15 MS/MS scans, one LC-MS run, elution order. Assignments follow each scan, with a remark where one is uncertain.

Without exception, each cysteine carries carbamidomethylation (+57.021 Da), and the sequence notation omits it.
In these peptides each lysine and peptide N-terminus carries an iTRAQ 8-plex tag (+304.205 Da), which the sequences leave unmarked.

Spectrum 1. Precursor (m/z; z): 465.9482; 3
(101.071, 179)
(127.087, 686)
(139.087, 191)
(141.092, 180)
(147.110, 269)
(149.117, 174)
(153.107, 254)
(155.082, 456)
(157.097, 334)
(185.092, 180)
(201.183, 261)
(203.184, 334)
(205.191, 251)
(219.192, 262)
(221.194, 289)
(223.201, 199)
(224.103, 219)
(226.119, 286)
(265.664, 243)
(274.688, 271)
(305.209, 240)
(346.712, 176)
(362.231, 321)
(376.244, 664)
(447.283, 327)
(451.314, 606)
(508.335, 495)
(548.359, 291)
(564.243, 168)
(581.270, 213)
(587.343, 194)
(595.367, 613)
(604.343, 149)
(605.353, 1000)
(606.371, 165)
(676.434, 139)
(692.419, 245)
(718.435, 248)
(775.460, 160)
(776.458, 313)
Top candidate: AATGVPSGK, 95%
Molecular formula: C47[13C]14H106N16[15N]2O18 | Precursor error: -8.2 ppm
Explained peaks: cleaved tag at 305.209, y4^2 at 346.712, b1 at 376.244, b2 at 447.283, y1 at 451.314, y2 at 508.335, b4-H2O at 587.343, y3 at 595.367, b4 at 605.353, y4 at 692.419

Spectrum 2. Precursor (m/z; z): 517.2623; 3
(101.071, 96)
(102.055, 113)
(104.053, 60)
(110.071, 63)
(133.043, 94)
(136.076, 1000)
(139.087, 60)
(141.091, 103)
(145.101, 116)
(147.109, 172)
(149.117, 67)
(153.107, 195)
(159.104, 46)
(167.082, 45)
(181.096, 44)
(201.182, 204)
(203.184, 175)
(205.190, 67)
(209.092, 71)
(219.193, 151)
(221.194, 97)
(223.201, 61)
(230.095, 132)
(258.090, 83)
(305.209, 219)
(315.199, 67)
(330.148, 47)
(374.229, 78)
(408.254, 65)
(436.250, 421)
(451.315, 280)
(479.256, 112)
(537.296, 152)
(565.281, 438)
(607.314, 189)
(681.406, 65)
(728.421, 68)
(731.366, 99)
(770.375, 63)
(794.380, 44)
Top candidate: unidentified

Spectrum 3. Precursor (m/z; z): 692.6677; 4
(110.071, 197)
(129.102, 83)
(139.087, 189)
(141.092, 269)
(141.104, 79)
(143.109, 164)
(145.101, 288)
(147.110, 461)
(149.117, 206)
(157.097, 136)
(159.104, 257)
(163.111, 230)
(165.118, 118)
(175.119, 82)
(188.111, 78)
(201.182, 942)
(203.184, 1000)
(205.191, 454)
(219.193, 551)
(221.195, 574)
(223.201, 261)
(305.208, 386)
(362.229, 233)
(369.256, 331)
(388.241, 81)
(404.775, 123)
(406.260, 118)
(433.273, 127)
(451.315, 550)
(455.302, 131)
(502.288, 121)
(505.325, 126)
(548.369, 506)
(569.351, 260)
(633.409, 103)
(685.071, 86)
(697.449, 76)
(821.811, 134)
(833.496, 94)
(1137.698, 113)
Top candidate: KATLDKPSSETFVK, 85%
Molecular formula: C97[13C]28H211N29[15N]4O35 | Precursor error: -5.4 ppm
Explained peaks: cleaved tag at 305.208, b1^2 at 369.256, b2^2 at 404.775, y1 at 451.315, b3^2 at 455.302, b5^2 at 569.351, y3 at 697.449, b5 at 1137.698

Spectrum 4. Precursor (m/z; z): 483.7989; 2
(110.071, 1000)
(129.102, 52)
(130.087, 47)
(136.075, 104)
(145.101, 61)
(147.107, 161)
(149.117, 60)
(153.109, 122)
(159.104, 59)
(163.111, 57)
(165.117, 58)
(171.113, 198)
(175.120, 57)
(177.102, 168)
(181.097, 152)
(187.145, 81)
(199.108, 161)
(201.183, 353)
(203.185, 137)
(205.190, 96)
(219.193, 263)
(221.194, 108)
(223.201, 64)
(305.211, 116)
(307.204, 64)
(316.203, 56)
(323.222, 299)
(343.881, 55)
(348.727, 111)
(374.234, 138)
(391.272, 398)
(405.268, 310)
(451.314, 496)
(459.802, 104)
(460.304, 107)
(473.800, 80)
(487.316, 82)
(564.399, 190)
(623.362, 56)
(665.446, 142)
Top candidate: unidentified

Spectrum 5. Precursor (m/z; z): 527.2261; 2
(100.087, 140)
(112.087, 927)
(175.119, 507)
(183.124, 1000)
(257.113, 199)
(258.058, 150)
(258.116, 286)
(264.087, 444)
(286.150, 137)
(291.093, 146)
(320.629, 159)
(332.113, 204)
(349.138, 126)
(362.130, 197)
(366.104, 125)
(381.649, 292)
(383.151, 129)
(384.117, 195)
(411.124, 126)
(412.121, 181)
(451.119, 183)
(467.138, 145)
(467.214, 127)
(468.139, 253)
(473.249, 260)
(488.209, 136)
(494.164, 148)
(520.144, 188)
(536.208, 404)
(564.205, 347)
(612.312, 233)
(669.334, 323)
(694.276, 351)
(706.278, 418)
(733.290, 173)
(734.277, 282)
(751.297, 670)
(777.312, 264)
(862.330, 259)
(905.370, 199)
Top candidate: none found

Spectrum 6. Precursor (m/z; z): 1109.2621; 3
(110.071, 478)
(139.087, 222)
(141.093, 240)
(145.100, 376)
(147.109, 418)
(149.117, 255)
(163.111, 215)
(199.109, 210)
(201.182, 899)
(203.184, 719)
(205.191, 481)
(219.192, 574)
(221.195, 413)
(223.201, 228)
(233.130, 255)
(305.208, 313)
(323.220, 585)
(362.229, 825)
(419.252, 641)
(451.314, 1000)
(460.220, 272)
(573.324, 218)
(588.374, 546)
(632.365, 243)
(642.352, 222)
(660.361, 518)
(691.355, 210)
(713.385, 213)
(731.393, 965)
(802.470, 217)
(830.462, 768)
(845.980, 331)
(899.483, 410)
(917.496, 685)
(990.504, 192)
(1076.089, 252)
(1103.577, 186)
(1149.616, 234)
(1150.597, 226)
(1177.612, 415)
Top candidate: none found

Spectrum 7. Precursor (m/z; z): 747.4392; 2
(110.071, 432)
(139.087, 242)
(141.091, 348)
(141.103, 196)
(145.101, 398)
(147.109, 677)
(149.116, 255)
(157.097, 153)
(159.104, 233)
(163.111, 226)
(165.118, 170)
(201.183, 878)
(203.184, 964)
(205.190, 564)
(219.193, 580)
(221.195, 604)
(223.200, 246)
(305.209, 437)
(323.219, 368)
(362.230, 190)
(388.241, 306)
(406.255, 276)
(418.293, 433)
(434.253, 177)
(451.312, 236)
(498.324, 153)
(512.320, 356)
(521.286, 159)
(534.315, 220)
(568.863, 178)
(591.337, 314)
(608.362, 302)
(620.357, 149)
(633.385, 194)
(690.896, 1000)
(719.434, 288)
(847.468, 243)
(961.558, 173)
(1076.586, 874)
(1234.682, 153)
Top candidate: unidentified

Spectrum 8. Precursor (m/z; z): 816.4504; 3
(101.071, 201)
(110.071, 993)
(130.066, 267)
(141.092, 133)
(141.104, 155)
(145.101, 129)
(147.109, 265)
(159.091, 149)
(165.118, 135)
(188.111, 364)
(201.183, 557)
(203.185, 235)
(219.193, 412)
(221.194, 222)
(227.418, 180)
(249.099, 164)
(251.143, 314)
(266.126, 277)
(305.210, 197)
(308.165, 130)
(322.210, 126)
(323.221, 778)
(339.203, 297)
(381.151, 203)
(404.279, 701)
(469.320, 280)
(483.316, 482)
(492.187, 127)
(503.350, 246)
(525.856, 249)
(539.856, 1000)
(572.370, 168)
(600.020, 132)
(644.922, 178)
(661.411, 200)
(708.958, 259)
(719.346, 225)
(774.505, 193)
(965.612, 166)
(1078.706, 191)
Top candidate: no confident match

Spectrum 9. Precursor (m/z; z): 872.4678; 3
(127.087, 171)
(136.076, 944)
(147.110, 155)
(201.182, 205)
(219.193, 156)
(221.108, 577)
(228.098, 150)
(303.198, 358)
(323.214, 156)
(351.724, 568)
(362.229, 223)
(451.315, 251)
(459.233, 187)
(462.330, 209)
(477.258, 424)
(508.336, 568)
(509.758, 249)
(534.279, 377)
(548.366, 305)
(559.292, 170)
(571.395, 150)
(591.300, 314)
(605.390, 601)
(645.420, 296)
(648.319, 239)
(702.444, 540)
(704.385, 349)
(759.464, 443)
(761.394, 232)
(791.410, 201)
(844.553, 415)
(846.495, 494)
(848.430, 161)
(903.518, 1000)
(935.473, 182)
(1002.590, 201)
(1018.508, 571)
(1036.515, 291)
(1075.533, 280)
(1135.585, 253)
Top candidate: no peptide assigned

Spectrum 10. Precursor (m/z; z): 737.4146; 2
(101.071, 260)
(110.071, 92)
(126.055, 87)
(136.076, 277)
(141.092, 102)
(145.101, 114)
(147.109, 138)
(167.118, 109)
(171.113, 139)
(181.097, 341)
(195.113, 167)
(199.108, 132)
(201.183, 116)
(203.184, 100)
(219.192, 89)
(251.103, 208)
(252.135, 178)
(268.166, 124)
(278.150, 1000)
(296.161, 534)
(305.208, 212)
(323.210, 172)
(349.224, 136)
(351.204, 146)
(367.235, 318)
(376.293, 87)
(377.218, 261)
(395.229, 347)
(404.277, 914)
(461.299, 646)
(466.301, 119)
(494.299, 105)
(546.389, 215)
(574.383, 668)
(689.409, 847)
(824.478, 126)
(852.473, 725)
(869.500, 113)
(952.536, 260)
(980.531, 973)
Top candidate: unassigned

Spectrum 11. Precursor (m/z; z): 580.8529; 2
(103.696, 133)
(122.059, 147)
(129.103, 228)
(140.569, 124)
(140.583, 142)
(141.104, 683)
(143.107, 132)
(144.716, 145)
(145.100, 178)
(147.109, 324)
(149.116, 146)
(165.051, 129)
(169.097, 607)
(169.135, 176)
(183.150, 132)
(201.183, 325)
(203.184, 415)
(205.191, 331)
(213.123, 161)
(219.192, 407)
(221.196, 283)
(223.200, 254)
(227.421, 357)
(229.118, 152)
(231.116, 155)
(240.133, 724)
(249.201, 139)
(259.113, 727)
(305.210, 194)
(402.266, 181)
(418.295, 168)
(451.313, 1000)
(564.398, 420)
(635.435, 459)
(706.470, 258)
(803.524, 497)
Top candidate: no confident match

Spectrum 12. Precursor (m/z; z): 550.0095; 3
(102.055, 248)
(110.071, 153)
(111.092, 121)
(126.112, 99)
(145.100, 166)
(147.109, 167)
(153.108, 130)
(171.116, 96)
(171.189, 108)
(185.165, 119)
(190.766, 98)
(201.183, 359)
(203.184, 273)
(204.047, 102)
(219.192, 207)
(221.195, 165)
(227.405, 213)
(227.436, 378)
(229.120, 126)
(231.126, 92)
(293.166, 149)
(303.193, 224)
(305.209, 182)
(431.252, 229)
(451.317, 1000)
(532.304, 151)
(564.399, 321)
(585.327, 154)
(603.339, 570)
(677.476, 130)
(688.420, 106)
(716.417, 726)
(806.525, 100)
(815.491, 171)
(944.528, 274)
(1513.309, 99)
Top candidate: no peptide assigned

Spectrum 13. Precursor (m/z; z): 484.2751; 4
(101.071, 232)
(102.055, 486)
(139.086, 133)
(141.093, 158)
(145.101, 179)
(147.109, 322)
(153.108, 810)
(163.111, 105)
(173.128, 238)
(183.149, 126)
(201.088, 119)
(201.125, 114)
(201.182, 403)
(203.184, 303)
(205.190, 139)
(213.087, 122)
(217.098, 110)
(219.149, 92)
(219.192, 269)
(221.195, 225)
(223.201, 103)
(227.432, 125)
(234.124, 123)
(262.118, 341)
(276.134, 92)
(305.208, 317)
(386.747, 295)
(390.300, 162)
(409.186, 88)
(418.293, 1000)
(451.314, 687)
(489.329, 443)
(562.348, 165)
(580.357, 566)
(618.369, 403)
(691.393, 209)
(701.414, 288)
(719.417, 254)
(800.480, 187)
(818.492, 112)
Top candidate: LAETVFNFQEK, 95%
Molecular formula: C75[13C]14H140N20[15N]2O25 | Precursor error: -3.0 ppm
Explained peaks: immonium Q at 101.071, immonium E at 102.055, FN-CO internal at 234.124, FN internal at 262.118, cleaved tag at 305.208, a1 at 390.300, FNF internal at 409.186, b1 at 418.293, y1 at 451.314, b2 at 489.329, y2-H2O at 562.348, y2 at 580.357, b3 at 618.369, y3-NH3 at 691.393, b4-H2O at 701.414, b4 at 719.417, b5-H2O at 800.480, b5 at 818.492

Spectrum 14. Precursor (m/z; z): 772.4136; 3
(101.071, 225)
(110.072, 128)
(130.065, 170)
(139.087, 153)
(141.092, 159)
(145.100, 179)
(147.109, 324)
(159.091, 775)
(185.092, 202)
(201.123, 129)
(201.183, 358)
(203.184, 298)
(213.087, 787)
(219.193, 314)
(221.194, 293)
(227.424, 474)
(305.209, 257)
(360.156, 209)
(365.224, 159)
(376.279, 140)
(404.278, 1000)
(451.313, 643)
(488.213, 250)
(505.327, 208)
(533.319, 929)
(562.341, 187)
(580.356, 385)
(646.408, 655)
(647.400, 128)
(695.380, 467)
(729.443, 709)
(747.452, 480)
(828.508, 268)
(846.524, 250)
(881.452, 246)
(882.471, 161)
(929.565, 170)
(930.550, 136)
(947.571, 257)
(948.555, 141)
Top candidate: VELTVTPDFQWDEK, 99%
Molecular formula: C92[13C]14H163N23[15N]2O32 | Precursor error: -5.0 ppm
Explained peaks: immonium Q at 101.071, immonium W at 159.091, PD-CO internal at 185.092, TV internal at 201.123, PD internal at 213.087, cleaved tag at 305.209, a1 at 376.279, b1 at 404.278, y1 at 451.313, PDFQ internal at 488.213, a2 at 505.327, b2 at 533.319, y2-H2O at 562.341, y2 at 580.356, b3 at 646.408, y3 at 695.380, b4-H2O at 729.443, b4 at 747.452, b5-H2O at 828.508, b5 at 846.524, y4 at 881.452, b6-H2O at 929.565, b6 at 947.571

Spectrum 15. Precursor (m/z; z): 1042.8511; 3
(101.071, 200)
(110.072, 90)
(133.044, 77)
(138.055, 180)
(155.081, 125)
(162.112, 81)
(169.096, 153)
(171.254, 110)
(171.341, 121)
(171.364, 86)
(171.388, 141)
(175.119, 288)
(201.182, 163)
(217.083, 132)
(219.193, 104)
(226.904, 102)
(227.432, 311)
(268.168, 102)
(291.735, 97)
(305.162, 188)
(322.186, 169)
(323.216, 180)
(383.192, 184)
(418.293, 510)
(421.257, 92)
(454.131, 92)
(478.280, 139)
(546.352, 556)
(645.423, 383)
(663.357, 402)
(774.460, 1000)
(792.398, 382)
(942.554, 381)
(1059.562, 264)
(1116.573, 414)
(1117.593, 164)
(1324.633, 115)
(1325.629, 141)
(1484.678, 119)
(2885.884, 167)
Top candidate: unassigned

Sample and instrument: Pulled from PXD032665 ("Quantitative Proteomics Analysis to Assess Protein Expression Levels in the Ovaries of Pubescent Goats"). Organism of origin: Capra hircus. Recorded for this sample: strain: Anhui white goat; material: ovary; itraq mix: prepubertal and pubertal ovaries. Digestion enzyme: trypsin. Spectra from Q Exactive HF.